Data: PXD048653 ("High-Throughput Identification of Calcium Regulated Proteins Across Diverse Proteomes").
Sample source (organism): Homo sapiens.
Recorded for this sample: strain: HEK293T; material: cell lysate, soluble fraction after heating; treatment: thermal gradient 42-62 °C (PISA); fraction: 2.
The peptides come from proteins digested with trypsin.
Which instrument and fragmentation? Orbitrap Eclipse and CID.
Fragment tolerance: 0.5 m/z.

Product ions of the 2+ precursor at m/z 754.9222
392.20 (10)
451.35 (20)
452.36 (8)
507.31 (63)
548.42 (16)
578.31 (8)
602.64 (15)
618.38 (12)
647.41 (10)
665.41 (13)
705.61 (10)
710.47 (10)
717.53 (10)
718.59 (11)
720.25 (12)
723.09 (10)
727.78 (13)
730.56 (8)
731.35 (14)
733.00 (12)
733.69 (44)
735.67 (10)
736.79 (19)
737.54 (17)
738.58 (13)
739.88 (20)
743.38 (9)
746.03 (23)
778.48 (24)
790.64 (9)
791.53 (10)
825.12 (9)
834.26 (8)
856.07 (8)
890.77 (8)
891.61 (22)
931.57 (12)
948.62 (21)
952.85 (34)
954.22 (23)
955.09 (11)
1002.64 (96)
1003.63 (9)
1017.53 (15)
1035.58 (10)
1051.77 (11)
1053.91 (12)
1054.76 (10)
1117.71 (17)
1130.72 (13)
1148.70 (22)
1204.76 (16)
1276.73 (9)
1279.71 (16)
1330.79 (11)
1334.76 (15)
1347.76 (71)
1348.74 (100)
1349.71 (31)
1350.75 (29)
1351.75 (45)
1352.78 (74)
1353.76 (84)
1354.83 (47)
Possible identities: {"[+304.2071]-SDASLLGSLWR": 0.99}
Mods: a TMTpro tag on the N-terminus
Formula: C61[13C]7H110N16[15N]2O20
Calculated mass: 1507.8319 Da
Mass error: -1.4 ppm
Cleavages seen: 10 of 10
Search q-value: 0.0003
Precursor neutral mass: 1507.830 Da
Residues whose order the peaks leave open: none
Peak annotations: [(618.38, "y5"), (731.35, "y6"), (931.57, "y8"), (1002.64, "y9"), (1117.71, "y10"), (392.20, "b1"), (507.31, "b2"), (578.31, "b3"), (665.41, "b4"), (778.48, "b5"), (891.61, "b6"), (948.62, "b7"), (1035.58, "b8"), (1148.70, "b9"), (1334.76, "b10"), (647.41, "b4-H2O"), (1017.53, "b8-H2O"), (1130.72, "b9-H2O"), (746.03, "prec-H2O^2"), (1003.63, "y9 isotope")]